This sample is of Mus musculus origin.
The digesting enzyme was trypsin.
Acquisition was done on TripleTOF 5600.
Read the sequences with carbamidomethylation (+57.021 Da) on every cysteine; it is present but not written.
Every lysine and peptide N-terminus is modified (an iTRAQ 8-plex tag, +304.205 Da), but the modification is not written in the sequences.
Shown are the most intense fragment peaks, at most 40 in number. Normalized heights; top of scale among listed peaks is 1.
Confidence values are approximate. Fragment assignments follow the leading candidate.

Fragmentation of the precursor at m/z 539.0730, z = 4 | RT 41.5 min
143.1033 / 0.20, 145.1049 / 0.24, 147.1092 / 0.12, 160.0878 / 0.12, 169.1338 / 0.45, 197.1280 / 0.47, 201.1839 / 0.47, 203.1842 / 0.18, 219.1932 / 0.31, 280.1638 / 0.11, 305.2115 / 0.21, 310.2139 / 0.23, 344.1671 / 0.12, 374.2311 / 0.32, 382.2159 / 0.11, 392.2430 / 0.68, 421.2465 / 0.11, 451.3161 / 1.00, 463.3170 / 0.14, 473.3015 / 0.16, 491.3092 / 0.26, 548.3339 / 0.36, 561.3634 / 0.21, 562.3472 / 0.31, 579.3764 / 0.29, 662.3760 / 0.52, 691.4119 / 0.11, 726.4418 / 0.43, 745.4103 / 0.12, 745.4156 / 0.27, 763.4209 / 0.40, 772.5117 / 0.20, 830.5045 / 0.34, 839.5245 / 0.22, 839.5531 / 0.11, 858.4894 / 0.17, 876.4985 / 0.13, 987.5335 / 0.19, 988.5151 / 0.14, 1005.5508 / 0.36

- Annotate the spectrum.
  451.3161 [y1+], 392.2430 [b1+], 662.3760 [b4+], 197.1280 [internal PV], 169.1338 [internal PV-CO], 726.4418 [y3+], 763.4209 [b5+], 548.3339 [b3+], 1005.5508 [b7+], 562.3472 [y2-NH3+], 579.3764 [y2+], 745.4156 [b5-H2O+], 491.3092 [b2+], 310.2139 [internal PVI], 839.5245 [y4+], 305.2115 [whole tag], 561.3634 [y2-H2O+], 987.5335 [b7-H2O+], 858.4894 [b6-H2O+], 473.3015 [b2-H2O+], 988.5151 [b7-NH3+], 463.3170 [a2+], 876.4985 [b6+]

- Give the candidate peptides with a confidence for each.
  SVGNTIEPVILFQK
Confidence in the match: 99%